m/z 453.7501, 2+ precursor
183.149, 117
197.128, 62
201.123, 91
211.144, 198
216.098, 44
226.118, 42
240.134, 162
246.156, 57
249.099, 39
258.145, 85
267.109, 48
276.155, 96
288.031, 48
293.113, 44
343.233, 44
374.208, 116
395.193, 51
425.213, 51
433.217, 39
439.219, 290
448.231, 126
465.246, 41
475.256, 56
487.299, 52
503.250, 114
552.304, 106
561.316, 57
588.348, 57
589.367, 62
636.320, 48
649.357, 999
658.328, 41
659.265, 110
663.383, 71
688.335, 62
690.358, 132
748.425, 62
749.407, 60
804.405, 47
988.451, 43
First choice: GTVPLYEK
Chance of being right: 99%
Competing matches: -
Molecular formula: C42H67N9O13
Error: -0.2 ppm
Explained intensity: 62%
Cleavages seen: 5 of 7
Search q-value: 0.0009
Source protein: HDA1 complex subunit 2 (HDA2, Q06629)
Residues: 439-446
Species: Saccharomyces cerevisiae
Neutral mass: 905.486 Da
Assignments:
* 183.149 = int PL-CO
* 197.128 = int VP
* 201.123 = int TV
* 211.144 = int PL
* 240.134 = b3-H2O
* 258.145 = b3
* 276.155 = y2
* 293.113 = int YE
* 374.208 = int PLY
* 439.219 = y3
* 503.250 = int PLYE
* 552.304 = y4
* 649.357 = y5
* 748.425 = y6

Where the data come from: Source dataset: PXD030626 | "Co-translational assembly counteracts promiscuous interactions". The sample was prepared from Saccharomyces cerevisiae. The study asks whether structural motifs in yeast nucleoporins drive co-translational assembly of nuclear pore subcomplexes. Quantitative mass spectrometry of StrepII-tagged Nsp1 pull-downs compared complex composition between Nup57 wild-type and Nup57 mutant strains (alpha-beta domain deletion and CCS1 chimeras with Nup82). The sample: material: affinity pull-down eluate. Digestion of the proteins employed trypsin. Which instrument? Orbitrap Fusion Lumos. Charge deconvolution was applied to those fragments whose charge was readable.